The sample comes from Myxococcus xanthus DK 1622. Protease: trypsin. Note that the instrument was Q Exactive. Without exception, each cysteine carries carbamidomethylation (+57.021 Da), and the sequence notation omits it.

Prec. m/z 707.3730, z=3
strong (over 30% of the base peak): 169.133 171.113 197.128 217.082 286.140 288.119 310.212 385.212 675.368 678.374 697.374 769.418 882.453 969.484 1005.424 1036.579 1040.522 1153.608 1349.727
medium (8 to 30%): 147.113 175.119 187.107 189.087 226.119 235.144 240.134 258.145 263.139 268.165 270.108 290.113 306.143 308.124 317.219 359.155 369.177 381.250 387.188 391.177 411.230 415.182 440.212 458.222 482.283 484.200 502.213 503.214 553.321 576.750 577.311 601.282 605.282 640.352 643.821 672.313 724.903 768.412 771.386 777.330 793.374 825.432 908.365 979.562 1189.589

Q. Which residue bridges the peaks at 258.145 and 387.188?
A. Spacing 129.043 -> glutamate (E), residue mass 129.043.

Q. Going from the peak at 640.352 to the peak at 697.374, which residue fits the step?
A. The interval measures 57.022 and matches glycine (G), residue mass 57.021.

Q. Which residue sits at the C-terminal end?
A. R (arginine).

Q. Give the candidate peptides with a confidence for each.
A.
1) AVSEAVDVPVIASGGAGSAAHVR: firm

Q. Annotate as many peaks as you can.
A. 169.13: int. VP-CO, 171.11: b2+, 175.12: y1+, 187.11: int. VS, 189.09: int. SE-CO, 197.13: int. VP, 217.08: int. SE, 240.13: b3-H2O+, 258.15: b3+, 270.11: int. SEA-H2O, 286.14: int. AVD, 288.12: int. SEA, 310.21: int. PVI, 369.18: b4-H2O+, 381.25: int. PVIA, 387.19: b4+, 415.18: int. EAVD, 440.21: b5-H2O+, 458.22: b5+, 482.28: y4+, 553.32: y5+, 577.31: y13++, 640.35: y6+, 672.31: b7+, 675.37: y15++, 697.37: y7+, 724.90: y16++, 768.41: y8+, 771.39: b8+, 825.43: y9+, 882.45: y10+, 969.48: y11+, 1040.52: y12+, 1153.61: y13+, 1349.73: y15+

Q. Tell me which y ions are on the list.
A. y1, y4, y5, y6, y7, y8, y9, y10, y11, y12, y13, y15 and y16.

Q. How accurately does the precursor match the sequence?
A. That is an error of -2.4 ppm, since the calculated m/z is 707.3747.

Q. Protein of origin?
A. Imidazole glycerol phosphate synthase subunit HisF (hisF, Q1D4M4), residues 189 to 211.

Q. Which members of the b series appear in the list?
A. b2, b3, b4, b5, b7 and b8.